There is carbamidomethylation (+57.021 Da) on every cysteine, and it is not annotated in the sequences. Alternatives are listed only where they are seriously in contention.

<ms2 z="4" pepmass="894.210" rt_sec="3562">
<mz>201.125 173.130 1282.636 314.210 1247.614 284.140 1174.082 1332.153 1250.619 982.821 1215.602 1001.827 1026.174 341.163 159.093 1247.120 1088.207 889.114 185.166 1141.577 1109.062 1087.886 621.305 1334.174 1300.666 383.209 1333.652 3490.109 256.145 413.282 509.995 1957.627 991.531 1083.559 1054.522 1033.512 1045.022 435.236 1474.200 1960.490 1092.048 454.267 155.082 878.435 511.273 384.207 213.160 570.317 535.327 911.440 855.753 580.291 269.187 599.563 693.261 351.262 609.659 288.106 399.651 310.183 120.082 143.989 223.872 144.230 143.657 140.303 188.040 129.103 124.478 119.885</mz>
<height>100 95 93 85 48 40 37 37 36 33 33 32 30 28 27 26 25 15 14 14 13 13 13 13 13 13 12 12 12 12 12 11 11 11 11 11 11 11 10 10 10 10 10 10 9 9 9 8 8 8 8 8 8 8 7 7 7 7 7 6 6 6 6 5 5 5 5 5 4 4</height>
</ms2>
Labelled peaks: [(120.082, "imm F"), (155.082, "int(GP)"), (159.093, "imm W"), (173.130, "a2"), (185.166, "int(IV-CO)"), (201.125, "b2"), (213.160, "int(IV)"), (256.145, "int(PW-CO)"), (284.140, "int(PW)"), (314.210, "b3"), (341.163, "int(GPW)"), (383.209, "int(PWV)"), (413.282, "b4"), (435.236, "y3"), (621.305, "y5"), (878.435, "y7"), (982.821, "y24(3+)"), (991.531, "y8"), (1001.827, "y25(3+)"), (1045.022, "y17(2+)"), (1054.522, "y27(3+)"), (1109.062, "y18(2+)"), (1247.120, "y20(2+)"), (1247.614, "y20(2+) isotope"), (1282.636, "y21(2+)"), (1332.153, "y22(2+)")]
Best match: SIIVSAGPWVAFEQSNFRGEM(ox)FILEKGEYPR, fairly high, 90%
Elemental formula: C164H245N41O47S
Share of listed intensity explained: 62%
Bond coverage: 14 of 30
Organism: Homo sapiens
Order not fixed by the main ion series: S1-I2, S5-A6, P8-W9, F12-E13, S15-I23, E25-K26, G27-E28, Y29-R31

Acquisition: Origin (species): Homo sapiens. Proteins were proteolysed with trypsin. Fragment ions were generated by HCD.